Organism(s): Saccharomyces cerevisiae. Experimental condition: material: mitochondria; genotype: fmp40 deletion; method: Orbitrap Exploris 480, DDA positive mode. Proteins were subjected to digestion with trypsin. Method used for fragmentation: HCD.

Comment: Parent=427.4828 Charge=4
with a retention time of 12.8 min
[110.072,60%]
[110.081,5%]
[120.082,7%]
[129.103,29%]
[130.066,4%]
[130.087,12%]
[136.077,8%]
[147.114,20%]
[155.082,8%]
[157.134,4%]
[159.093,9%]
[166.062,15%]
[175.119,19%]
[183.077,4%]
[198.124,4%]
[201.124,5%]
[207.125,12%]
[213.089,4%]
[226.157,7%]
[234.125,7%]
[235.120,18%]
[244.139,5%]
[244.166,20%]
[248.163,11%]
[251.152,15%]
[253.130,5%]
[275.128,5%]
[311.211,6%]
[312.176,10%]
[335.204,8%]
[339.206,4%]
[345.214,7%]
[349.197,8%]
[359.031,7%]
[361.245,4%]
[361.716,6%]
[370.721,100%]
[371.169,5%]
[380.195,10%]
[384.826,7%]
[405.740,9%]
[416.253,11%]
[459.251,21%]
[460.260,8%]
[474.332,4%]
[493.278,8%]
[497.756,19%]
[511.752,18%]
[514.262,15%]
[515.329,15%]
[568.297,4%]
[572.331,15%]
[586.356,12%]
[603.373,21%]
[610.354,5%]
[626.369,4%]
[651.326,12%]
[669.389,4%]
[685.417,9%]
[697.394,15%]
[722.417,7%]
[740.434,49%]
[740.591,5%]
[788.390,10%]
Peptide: LREDHHPHLIFHR
P(correct): 99%
Error: +6.3 ppm | Matched intensity: 26% | Cleavages seen: 8 of 12 | Species: Saccharomyces cerevisiae | Neutral mass: 1705.902 Da
Annotated peaks: 175.119 [y1] | 312.176 [y2] | 459.251 [y3] | 572.331 [y4] | 685.417 [y5] | 460.260 [y7^2+] | 514.262 [b4] | 651.326 [b5] | 788.390 [b6] | 511.752 [b8^2+] | 568.297 [b9^2+] | 110.072 [imm H] | 120.082 [imm F]
Another precursor seems to contribute: IHELLTK, charge 2, m/z 427.26; its peaks: 147.114 [y1] | 248.163 [y2] | 251.152 [b2] | 361.245 [y3] | 380.195 [b3] | 474.332 [y4] | 493.278 [b4] | 603.373 [y5] | 740.434 [y6]